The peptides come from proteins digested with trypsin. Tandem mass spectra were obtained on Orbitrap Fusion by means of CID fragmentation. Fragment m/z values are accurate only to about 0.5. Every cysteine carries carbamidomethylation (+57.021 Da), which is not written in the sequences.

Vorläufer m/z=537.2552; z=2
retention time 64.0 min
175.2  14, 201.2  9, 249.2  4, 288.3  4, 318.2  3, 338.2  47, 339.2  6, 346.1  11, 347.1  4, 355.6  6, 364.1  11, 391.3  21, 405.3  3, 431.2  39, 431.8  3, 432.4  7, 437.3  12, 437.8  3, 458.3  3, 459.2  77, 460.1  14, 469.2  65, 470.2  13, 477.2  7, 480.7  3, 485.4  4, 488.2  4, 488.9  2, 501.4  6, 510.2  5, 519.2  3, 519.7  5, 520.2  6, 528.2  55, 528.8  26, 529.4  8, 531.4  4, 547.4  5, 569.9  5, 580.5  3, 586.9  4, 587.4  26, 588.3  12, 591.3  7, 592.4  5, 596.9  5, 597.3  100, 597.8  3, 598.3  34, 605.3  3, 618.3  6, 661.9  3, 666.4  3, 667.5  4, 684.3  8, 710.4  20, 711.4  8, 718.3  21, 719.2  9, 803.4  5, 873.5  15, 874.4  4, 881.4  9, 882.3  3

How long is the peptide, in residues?
8 amino acid residues.

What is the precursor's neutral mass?
By the relation M = (m/z − 1.00728) × 2, M is 1072.496 Da.

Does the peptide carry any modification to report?
Negative.

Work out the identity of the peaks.
175.2 = y_1 +R | 338.2 = y_2 +Y | 469.2 = y_3 +M | 597.3 = y_4 +Q | 710.4 = y_5 +I | 873.5 = y_6 +Y | 437.3 = y_6++ | 201.2 = b_2 +EA | 364.1 = b_3 +Y | 477.2 = b_4 +I | 605.3 = b_5 +Q | 346.1 = b_3-H2O | 459.2 = b_4-H2O | 587.4 = b_5-H2O | 718.3 = b_6-H2O | 881.4 = b_7-H2O | 528.2 = parent-H2O++ | 460.1 = b_4-H2O isotope | 470.2 = y_3 isotope | 711.4 = y_5 isotope | 719.2 = b_6-H2O isotope | 874.4 = y_6 isotope

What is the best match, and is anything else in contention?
{"EAYIQMYR": "99%"}